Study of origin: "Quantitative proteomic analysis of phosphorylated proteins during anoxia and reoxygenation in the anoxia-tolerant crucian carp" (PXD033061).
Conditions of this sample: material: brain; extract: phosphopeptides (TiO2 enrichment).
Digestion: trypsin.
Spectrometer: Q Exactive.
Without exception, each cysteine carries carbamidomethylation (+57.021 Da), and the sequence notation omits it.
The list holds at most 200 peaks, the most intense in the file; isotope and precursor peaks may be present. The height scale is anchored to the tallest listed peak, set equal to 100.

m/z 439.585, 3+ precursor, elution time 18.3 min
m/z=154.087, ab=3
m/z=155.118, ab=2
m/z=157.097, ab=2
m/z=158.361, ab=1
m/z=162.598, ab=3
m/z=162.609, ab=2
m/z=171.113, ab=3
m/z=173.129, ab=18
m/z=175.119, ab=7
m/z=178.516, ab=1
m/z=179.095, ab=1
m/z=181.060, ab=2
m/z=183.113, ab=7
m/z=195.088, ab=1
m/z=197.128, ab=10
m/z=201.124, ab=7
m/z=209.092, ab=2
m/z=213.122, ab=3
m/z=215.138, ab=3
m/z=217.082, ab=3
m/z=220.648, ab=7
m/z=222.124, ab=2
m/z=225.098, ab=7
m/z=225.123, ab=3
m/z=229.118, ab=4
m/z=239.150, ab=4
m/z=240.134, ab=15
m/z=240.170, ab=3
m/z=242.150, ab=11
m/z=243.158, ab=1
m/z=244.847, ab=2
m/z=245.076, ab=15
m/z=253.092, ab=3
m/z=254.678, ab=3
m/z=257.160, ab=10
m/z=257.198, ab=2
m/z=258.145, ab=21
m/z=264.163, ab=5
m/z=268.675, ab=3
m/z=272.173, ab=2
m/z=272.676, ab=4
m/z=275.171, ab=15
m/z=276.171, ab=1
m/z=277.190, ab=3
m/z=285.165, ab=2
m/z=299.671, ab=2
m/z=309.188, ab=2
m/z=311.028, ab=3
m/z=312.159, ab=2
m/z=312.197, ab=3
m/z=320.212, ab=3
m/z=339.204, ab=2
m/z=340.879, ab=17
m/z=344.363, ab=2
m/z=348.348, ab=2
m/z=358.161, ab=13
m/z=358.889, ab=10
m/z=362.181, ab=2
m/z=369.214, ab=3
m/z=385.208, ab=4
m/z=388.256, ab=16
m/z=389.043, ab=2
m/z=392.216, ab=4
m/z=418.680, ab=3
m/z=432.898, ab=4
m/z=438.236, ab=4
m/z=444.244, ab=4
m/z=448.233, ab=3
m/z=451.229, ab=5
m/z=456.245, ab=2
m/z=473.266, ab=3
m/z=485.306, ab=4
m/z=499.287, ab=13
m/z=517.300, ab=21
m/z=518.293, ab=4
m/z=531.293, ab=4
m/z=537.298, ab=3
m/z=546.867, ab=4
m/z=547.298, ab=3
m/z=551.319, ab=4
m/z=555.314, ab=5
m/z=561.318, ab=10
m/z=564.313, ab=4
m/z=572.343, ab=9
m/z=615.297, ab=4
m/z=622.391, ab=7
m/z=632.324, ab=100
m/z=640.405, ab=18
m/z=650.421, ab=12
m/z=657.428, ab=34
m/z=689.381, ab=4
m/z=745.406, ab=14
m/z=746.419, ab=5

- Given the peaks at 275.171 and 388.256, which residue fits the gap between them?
  The interval measures 113.085 and matches leucine or isoleucine (L/I), residue mass 113.084.

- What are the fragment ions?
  {"275.17": "y2 +QK", "388.26": "y3 +I", "517.30": "y4 +E", "632.32": "y5 +D", "745.41": "y6 +L", "257.20": "b2 +KK", "485.31": "b4 +EV", "243.16": "b4^2", "572.34": "b5 +S", "257.16": "y2-H2O", "258.15": "y2-NH3", "499.29": "y4-H2O", "615.30": "y5-NH3", "240.17": "b2-NH3", "369.21": "b3-NH3", "555.31": "b5-NH3", "392.22": "b7-NH3^2", "456.25": "b8-H2O^2", "358.16": "int(LDE)", "444.24": "int(KEVS)"}

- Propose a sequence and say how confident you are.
  * KKEVSLDEIQK, 0.99

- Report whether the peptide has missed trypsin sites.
  2 (after K1 and K2).

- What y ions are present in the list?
  y2, y3, y4, y5 and y6.